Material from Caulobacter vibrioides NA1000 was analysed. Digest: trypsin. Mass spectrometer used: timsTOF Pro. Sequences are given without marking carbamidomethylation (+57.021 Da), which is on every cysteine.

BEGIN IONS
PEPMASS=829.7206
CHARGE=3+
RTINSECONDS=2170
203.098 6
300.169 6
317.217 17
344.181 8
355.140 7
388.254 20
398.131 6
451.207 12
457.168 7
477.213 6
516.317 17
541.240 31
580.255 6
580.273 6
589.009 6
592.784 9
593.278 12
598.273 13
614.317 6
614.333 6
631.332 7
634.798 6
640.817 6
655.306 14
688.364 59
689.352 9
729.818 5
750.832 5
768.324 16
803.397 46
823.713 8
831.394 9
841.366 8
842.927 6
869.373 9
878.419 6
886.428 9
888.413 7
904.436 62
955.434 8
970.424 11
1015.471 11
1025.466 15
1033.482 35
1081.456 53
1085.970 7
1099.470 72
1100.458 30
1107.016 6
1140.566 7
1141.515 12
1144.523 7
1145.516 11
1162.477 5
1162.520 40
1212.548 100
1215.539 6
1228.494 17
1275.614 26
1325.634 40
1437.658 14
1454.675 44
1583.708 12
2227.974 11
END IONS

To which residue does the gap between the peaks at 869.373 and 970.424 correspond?
Difference 101.051, in line with threonine (T) (residue mass 101.048).

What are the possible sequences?
WANAHGMTTELIEETDGDQAGIK (very strong, 99%)

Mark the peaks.
317.217 = y3; 344.181 = internal TEL; 355.140 = b3-NH3; 388.254 = y4; 516.317 = y5; 541.240 = b10-H2O++; 580.255 = b5; 598.273 = b11-NH3++; 614.317 = y6-NH3; 631.332 = y6; 688.364 = y7; 768.324 = b7; 803.397 = y8; 823.713 = precursor-H2O+++; 869.373 = b8; 886.428 = y9-H2O; 904.436 = y9; 970.424 = b9; 1015.471 = y10-H2O; 1033.482 = y10; 1081.456 = b10-H2O; 1085.970 = b20++; 1099.470 = b10; 1107.016 = y21-NH3++; 1144.523 = y11-H2O; 1145.516 = y11-NH3; 1162.520 = y11; 1212.548 = b11; 1275.614 = y12; 1325.634 = b12; 1437.658 = b13-NH3; 1454.675 = b13; 1583.708 = b14; 2227.974 = b21

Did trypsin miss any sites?
No, none.

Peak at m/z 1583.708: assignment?
m/z 1583.708 is assigned as b14, that is, the first 14 residues (WANAHGMTTELIEE), charge 1+.